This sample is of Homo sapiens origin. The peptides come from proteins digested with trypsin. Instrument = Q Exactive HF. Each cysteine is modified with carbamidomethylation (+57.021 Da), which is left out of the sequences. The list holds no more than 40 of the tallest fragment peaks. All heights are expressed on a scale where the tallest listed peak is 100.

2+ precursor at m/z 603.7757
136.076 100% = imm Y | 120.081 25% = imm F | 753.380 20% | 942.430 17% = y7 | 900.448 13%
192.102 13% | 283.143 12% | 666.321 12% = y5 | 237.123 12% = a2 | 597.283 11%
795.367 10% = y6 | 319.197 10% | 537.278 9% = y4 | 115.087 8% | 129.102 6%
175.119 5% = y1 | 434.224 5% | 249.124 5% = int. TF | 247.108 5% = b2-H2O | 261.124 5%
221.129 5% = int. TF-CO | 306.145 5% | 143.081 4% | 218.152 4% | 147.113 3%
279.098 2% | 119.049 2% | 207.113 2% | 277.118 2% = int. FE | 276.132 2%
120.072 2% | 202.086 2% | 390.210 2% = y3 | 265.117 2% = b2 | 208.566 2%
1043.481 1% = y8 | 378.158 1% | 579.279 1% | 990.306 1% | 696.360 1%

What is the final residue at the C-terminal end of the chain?
Arginine (R)

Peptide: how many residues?
A total of 9 residues.

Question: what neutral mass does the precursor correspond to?
1205.537 Da, found by subtracting 1.00728 from the m/z and multiplying the difference by 2.

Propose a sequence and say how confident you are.
- YTFEEFSQR - 99%

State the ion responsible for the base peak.
The m/z 136.076 peak is imm Y, meaning the immonium ion of tyrosine.

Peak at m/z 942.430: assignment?
m/z 942.430 = y7; the last 7 residues (FEEFSQR), charge 1+.

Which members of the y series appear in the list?
y1, y3, y4, y5, y6, y7 and y8.

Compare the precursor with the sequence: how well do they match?
Theoretical m/z 603.7749; mass error +1.3 ppm.